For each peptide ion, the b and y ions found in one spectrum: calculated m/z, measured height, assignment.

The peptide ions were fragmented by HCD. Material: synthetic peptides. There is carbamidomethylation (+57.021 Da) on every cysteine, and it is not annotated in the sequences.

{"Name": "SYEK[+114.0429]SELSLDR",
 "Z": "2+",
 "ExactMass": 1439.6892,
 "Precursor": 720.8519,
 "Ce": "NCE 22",
 "mz_values": [819.421, 595.804, 490.262, 622.283, 1061.559, 732.389, 603.346, 531.283, 951.442, 251.103, 1190.601, 290.146, 677.336, 380.145, 403.230, 709.315, 175.119, 838.358, 1038.474, 1151.558, 1266.585],
 "intensity_values": [100, 89, 53, 45, 35, 31, 28, 27, 27, 22, 21, 16, 16, 15, 15, 14, 13, 11, 7, 7, 7],
 "assignment": ["y(7)", "y(9)(2+)", "y(4)", "b(4)", "y(8)", "y(6)", "y(5)", "y(8)(2+)", "b(7)", "b(2)", "y(9)", "y(2)", "y(10)(2+)", "b(3)", "y(3)", "b(5)", "y(1)", "b(6)", "b(8)", "b(9)", "b(10)"]}

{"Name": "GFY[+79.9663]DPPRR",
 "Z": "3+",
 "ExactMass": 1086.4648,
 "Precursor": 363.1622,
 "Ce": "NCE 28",
 "mz_values": [263.166, 428.273, 175.119, 214.640, 448.127, 205.097, 442.195, 563.154],
 "intensity_values": [100, 9, 8, 7, 4, 3, 2, 2],
 "assignment": ["y(4)(2+)", "y(3)", "y(1)", "y(3)(2+)", "b(3)", "b(2)", "y(6)(2+)", "b(4)"]}

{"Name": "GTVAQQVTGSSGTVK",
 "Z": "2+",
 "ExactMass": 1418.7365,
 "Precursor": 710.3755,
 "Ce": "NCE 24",
 "mz_values": [736.384, 835.452, 963.511, 1091.569, 635.336, 329.182, 1162.606, 258.145, 684.367, 585.299, 457.241, 631.341, 546.288, 581.807, 785.415, 147.113, 491.282, 404.250, 578.314, 246.181, 159.076, 347.229, 1273.638],
 "intensity_values": [100, 73, 66, 46, 44, 34, 31, 27, 24, 18, 16, 16, 15, 13, 11, 9, 9, 7, 6, 5, 4, 3, 3],
 "assignment": ["y(8)", "y(9)", "y(10)", "y(11)", "y(7)", "b(4)", "y(12)", "b(3)", "b(7)", "b(6)", "b(5)", "y(13)(2+)", "y(11)(2+)", "y(12)(2+)", "b(8)", "y(1)", "y(5)", "y(4)", "y(6)", "y(2)", "b(2)", "y(3)", "b(14)"]}

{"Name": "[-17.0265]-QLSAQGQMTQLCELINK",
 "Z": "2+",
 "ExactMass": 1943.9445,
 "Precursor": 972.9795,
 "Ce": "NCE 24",
 "mz_values": [261.156, 1434.708, 1118.587, 1249.628, 827.372, 776.397, 511.251, 374.240, 889.481, 383.193, 1169.562, 696.331, 781.887, 568.273, 1017.540, 487.324, 312.155, 616.366, 817.405, 928.419, 147.113, 1377.687, 860.921, 1056.478],
 "intensity_values": [100, 72, 64, 55, 51, 49, 47, 46, 43, 41, 40, 36, 36, 33, 33, 25, 24, 20, 19, 15, 14, 14, 11, 9],
 "assignment": ["y(2)", "y(12)", "y(9)", "y(10)", "b(8)", "y(6)", "b(5)", "y(3)", "y(7)", "b(4)", "b(11)", "b(7)", "y(13)(2+)", "b(6)", "y(8)", "y(4)", "b(3)", "y(5)", "y(14)(2+)", "b(9)", "y(1)", "y(11)", "y(15)(2+)", "b(10)"]}

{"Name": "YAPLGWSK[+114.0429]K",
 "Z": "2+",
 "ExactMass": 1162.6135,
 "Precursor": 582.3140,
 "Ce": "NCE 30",
 "mz_values": [465.264, 719.383, 929.520, 832.468, 235.108, 476.283, 662.362, 389.251, 500.782, 147.113, 332.160, 416.737, 1000.557],
 "intensity_values": [100, 48, 26, 16, 11, 10, 8, 6, 6, 4, 3, 2, 1],
 "assignment": ["y(7)(2+)", "y(5)", "y(7)", "y(6)", "b(2)", "y(3)", "y(4)", "y(2)", "y(8)(2+)", "y(1)", "b(3)", "y(6)(2+)", "y(8)"]}

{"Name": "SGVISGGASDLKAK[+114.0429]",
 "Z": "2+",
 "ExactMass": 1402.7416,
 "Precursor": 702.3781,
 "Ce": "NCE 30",
 "mz_values": [1047.543, 244.129, 960.511, 261.156, 775.431, 460.288, 903.489, 573.372, 580.817, 846.468, 1160.627, 357.213, 332.193, 688.399, 444.245, 524.275, 629.325, 716.357, 1143.600, 558.288, 145.061],
 "intensity_values": [100, 70, 53, 22, 22, 17, 17, 15, 14, 14, 12, 10, 9, 9, 7, 7, 7, 5, 5, 3, 2],
 "assignment": ["y(10)", "b(3)", "y(9)", "y(1)", "y(6)", "y(3)", "y(8)", "y(4)", "y(11)(2+)", "y(7)", "y(11)", "b(4)", "y(2)", "y(5)", "b(5)", "y(10)(2+)", "b(8)", "b(9)", "b(13)", "b(7)", "b(2)"]}

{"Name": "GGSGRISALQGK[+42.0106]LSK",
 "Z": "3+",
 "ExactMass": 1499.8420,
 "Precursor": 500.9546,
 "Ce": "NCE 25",
 "mz_values": [574.356, 702.414, 686.358, 799.442, 693.907, 400.225, 351.711, 408.253, 650.391, 343.683, 464.254, 234.145, 815.499, 615.321, 347.229, 147.113, 517.334, 287.682, 528.289, 115.050, 927.501, 415.205, 577.817, 634.359, 886.536, 202.082, 308.164, 492.765, 621.880],
 "intensity_values": [100, 79, 71, 38, 35, 20, 17, 15, 14, 13, 12, 11, 11, 8, 7, 6, 6, 5, 5, 4, 4, 3, 3, 3, 3, 2, 2, 2, 2],
 "assignment": ["y(5)", "y(6)", "b(8)", "b(9)", "y(13)(2+)", "b(9)(2+)", "y(6)(2+)", "y(7)(2+)", "y(12)(2+)", "b(8)(2+)", "b(10)(2+)", "y(2)", "y(7)", "b(7)", "y(3)", "y(1)", "y(4)", "y(5)(2+)", "b(6)", "b(2)", "b(10)", "b(5)", "b(12)(2+)", "b(13)(2+)", "y(8)", "b(3)", "b(7)(2+)", "b(11)(2+)", "y(11)(2+)"]}

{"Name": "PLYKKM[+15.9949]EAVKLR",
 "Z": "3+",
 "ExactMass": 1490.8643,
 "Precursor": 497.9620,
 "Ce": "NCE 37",
 "mz_values": [175.119, 715.446, 586.404, 559.839, 641.371, 416.298, 515.366, 211.144, 862.482, 495.792, 990.576, 697.913, 288.203, 374.207],
 "intensity_values": [100, 74, 64, 61, 59, 57, 56, 52, 51, 41, 41, 33, 23, 7],
 "assignment": ["y(1)", "y(6)", "y(5)", "y(9)(2+)", "y(10)(2+)", "y(3)", "y(4)", "b(2)", "y(7)", "y(8)(2+)", "y(8)", "y(11)(2+)", "y(2)", "b(3)"]}

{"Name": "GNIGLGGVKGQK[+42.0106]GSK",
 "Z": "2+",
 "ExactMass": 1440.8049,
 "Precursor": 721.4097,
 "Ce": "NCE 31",
 "mz_values": [987.558, 579.336, 1157.664, 635.878, 646.352, 172.072, 774.447, 342.177, 930.537, 494.283, 550.825, 291.166, 1100.642, 461.272, 285.156, 873.515, 234.145, 455.261, 147.113, 692.899, 981.548, 668.373, 1151.653, 589.330, 569.304, 1208.675, 1270.748, 387.727, 465.772, 512.283, 853.489, 1295.707, 796.468],
 "intensity_values": [100, 73, 54, 53, 46, 40, 37, 32, 26, 24, 24, 21, 18, 15, 14, 10, 9, 9, 8, 7, 7, 5, 5, 4, 3, 3, 3, 2, 2, 2, 2, 2, 1],
 "assignment": ["y(10)", "y(12)(2+)", "y(12)", "y(13)(2+)", "y(6)", "b(2)", "y(7)", "b(4)", "y(9)", "y(10)(2+)", "y(11)(2+)", "y(3)", "y(11)", "y(4)", "b(3)", "y(8)", "y(2)", "b(5)", "y(1)", "y(14)(2+)", "b(11)", "b(8)", "b(12)", "y(5)", "b(7)", "b(13)", "y(13)", "y(7)(2+)", "y(9)(2+)", "b(6)", "b(10)", "b(14)", "b(9)"]}

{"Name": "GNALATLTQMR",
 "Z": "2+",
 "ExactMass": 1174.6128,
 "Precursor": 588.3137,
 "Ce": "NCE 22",
 "mz_values": [820.435, 749.397, 243.109, 535.266, 356.193, 648.350, 933.519, 427.230, 172.072, 434.218, 306.159, 528.278, 1004.556, 175.119, 502.781, 641.362, 467.263, 742.409, 870.468, 410.721, 1001.508],
 "intensity_values": [100, 76, 56, 45, 27, 27, 26, 21, 16, 13, 10, 8, 7, 6, 6, 6, 5, 3, 2, 1, 1],
 "assignment": ["y(7)", "y(6)", "b(3)", "y(4)", "b(4)", "y(5)", "y(8)", "b(5)", "b(2)", "y(3)", "y(2)", "b(6)", "y(9)", "y(1)", "y(9)(2+)", "b(7)", "y(8)(2+)", "b(8)", "b(9)", "y(7)(2+)", "b(10)"]}